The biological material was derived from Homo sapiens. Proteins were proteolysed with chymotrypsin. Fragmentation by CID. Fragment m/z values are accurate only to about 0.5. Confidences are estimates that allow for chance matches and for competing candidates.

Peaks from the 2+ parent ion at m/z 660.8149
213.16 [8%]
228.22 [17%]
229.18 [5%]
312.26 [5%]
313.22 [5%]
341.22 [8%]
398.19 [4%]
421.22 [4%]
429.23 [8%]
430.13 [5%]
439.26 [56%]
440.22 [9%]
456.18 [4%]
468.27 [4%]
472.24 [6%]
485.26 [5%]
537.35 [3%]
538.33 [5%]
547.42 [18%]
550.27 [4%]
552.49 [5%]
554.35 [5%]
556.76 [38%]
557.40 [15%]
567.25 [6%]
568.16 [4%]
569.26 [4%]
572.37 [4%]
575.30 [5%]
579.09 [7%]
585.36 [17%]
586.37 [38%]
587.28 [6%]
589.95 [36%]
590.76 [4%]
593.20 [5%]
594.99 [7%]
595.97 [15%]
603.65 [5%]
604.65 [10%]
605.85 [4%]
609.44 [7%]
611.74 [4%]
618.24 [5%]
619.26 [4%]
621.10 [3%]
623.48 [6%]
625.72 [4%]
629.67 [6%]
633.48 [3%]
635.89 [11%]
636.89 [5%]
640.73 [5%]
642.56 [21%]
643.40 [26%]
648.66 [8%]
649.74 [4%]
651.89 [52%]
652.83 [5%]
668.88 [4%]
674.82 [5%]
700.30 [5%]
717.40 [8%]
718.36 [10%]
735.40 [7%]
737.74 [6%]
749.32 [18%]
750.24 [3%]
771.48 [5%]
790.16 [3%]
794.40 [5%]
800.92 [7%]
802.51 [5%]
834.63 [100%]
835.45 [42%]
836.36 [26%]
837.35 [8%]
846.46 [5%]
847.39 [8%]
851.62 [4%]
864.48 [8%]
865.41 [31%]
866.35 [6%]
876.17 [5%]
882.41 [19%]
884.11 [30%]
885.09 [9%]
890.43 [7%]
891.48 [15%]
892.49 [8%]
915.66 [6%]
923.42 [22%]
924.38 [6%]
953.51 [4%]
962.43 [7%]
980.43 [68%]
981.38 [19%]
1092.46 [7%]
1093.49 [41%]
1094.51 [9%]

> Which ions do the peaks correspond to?
| m/z | ion |
|---|---|
| 213.16 | y2 |
| 439.26 | y4 |
| 586.37 | y5 |
| 749.32 | y6 |
| 836.36 | y7 |
| 923.42 | y8 |
| 980.43 | y9 |
| 1093.49 | y10 |
| 547.42 | y10++ |
| 228.22 | b2 |
| 341.22 | b3 |
| 398.19 | b4 |
| 485.26 | b5 |
| 572.37 | b6 |
| 735.40 | b7 |
| 882.41 | b8 |
| 421.22 | y4-H2O |
| 468.27 | b5-NH3 |
| 554.35 | b6-H2O |
| 717.40 | b7-H2O |
| 718.36 | b7-NH3 |
| 864.48 | b8-H2O |
| 865.41 | b8-NH3 |
| 651.89 | p-H2O++ |
| 440.22 | y4 isotope |
| 587.28 | y5 isotope |
| 750.24 | y6 isotope |
| 837.35 | y7 isotope |
| 866.35 | b8-NH3 isotope |
| 924.38 | y8 isotope |
| 981.38 | y9 isotope |
| 1094.51 | y10 isotope |

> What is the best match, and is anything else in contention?
#1 INIGSSYFPEHG (high)